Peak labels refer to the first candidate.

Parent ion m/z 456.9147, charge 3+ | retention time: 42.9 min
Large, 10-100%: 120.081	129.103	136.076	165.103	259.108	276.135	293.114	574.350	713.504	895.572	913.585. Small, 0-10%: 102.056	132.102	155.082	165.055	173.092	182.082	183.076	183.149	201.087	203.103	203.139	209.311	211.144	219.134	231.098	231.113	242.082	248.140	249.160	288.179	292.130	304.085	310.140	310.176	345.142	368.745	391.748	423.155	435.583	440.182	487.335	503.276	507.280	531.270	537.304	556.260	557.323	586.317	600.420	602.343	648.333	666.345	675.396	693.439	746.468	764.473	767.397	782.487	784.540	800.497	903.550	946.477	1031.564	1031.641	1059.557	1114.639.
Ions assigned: 182.082: y1; 310.176: y2; 537.304: y5; 666.345: y6; 767.397: y7; 503.276: b4; 602.343: b5; 946.477: b9; 1059.557: b10; 648.333: y6-H2O; 574.350: a5; 1031.564: a10; 102.056: Imm-E; 136.076: Imm-Y
Shortlist:
* KRMSVTEGGIKY (highly likely)
Modifications: none; Molecular formula: C59H101N17O18S; Monoisotopic mass: 1367.7231 Da; Explained intensity: 13%; Bond coverage: 7 of 11; Protein match: DNA-directed RNA polymerase II subunit RPB1 (POLR2A, P24928); Order not shown by the fragments: K1-S4

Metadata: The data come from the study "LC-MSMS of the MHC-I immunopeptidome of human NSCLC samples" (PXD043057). Organism: Homo sapiens. Enzyme field: none; sample not digested. Spectra were acquired on orbitrap.